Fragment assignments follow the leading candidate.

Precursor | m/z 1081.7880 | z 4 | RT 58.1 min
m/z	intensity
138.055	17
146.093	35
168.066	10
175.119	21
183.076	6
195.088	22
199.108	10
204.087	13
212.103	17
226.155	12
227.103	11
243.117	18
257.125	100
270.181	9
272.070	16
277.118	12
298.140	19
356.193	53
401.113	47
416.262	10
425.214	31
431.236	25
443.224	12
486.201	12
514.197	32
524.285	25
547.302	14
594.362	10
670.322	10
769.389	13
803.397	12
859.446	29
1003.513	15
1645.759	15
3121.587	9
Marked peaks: [(175.119, "y1"), (199.108, "internal PT"), (226.155, "internal PK"), (227.103, "internal EP"), (257.125, "b2"), (270.181, "internal VLG"), (277.118, "internal FE"), (298.140, "internal AEP"), (356.193, "b3"), (425.214, "b4-H2O"), (431.236, "y4"), (443.224, "b4"), (524.285, "b5-H2O"), (670.322, "internal PEAMLQ"), (803.397, "y7"), (1003.513, "y9"), (1645.759, "y15")]
First choice: [Carbamidomethyl]-AQVSVFEEGAEPEAMLQVLGPKPTLPEATEDTVKEDAANR, 40%

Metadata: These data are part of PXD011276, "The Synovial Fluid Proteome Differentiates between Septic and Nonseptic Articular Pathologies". The analysed material came from Equus caballus. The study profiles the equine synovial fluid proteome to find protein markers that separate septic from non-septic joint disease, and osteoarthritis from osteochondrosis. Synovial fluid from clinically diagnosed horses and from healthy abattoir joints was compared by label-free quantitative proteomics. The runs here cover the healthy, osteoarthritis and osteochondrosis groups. The sample: material: synovial fluid; health: healthy; collection: post mortem, abattoir; extract: ProteoMiner low-abundance protein enrichment, on-bead tryptic digest. Peptides were generated by digestion with trypsin. Instrument for these spectra: Q Exactive.